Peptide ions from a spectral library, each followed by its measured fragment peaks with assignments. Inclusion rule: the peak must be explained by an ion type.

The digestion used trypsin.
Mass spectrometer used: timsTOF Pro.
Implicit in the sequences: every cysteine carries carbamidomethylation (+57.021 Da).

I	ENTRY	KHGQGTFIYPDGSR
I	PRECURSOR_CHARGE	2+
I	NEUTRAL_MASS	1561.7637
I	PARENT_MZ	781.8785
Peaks
[718.335:100] (y_13++ 13C);
[717.834:88] (y_13++);
[531.247:42] (y_5);
[1297.601:41] (y_12);
[694.303:33] (y_6);
[319.167:31] (y_3);
[869.450:25] (b_8);
[773.375:25] (parent-NH3++);
[772.878:18] (parent-H2O++);
[1112.531:13] (y_10);
[677.280:12] (y_6-NH3);
[756.373:10] (b_7);
[709.335:9] (y_13-NH3++);
[1244.578:8] (b_11);
[807.378:8] (y_7);
[954.445:7] (y_8);
[514.218:6] (y_5-NH3)
Confidence in the match: 0.99